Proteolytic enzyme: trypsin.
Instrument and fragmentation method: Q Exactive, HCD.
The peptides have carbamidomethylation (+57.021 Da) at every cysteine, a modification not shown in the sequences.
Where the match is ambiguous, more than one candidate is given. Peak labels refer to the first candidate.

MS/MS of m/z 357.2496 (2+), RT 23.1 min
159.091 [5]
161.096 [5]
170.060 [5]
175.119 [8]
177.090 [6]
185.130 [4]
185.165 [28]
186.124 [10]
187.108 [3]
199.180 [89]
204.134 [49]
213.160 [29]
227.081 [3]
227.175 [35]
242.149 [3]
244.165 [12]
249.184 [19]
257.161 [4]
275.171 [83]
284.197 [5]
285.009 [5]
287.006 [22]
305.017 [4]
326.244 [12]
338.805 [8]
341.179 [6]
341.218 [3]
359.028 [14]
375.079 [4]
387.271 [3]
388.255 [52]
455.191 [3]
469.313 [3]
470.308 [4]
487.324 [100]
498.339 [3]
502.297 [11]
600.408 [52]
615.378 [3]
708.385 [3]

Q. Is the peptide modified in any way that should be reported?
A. No, none.

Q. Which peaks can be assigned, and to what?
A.
y2	204.134
y3	275.171
y4	388.255
y5	487.324
y5^2	244.165
y6	600.408
b2	227.175
b3	326.244
y2-H2O	186.124
y2-NH3	187.108
y3-H2O	257.161
a2	199.180
int. LA	185.130
int. LV-CO	185.165
int. LV	213.160
int. LAG	242.149
int. VLA	284.197
int. VLAG	341.218

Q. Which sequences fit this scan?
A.
1. ILVLAGK (secure)